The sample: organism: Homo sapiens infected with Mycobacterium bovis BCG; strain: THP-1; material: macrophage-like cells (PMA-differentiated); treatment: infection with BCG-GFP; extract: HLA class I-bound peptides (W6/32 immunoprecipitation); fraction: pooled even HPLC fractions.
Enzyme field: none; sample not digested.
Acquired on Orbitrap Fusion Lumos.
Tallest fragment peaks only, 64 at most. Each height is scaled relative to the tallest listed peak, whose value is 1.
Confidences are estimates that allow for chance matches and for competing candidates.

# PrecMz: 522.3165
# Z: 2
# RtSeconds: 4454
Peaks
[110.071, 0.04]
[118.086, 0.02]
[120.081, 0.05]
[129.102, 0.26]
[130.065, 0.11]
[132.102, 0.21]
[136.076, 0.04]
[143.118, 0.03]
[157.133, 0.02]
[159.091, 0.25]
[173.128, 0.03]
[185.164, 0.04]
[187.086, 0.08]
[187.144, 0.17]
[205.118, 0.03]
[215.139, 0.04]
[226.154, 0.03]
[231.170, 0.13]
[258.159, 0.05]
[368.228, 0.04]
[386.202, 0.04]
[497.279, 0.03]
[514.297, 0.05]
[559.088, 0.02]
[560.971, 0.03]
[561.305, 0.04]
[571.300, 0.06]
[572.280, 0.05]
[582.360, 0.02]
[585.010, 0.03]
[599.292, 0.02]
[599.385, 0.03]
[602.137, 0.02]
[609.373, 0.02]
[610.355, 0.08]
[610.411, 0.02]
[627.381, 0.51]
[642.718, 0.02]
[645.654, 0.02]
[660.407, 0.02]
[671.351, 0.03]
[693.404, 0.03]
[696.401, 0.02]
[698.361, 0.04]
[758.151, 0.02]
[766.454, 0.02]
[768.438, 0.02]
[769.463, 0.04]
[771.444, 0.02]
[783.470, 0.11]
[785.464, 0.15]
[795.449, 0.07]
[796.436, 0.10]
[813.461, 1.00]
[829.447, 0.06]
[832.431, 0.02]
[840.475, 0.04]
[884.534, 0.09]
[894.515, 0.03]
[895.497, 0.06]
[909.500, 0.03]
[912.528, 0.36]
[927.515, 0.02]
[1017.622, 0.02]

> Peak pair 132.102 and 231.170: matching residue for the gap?
Gap: 99.068 | Match: valine (V) | Residue mass: 99.068

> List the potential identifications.
#1 KLTNGIWVL (99%)

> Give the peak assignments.
- 132.102: y(1)
- 231.170: y(2)
- 514.297: b(5)
- 627.381: b(6)
- 813.461: b(7)
- 912.528: b(8)
- 609.373: b(6)-H2O
- 610.355: b(6)-NH3
- 795.449: b(7)-H2O
- 796.436: b(7)-NH3
- 894.515: b(8)-H2O
- 895.497: b(8)-NH3
- 599.385: a(6)
- 785.464: a(7)
- 884.534: a(8)
- 187.144: LT-CO internal
- 215.139: LT internal
- 386.202: LTNG internal
- 159.091: W immonium

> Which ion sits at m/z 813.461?
The ion b(7) gives the peak at m/z 813.461; it corresponds to the first 7 residues (KLTNGIW), charge 1+.

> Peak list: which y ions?
y1 and y2.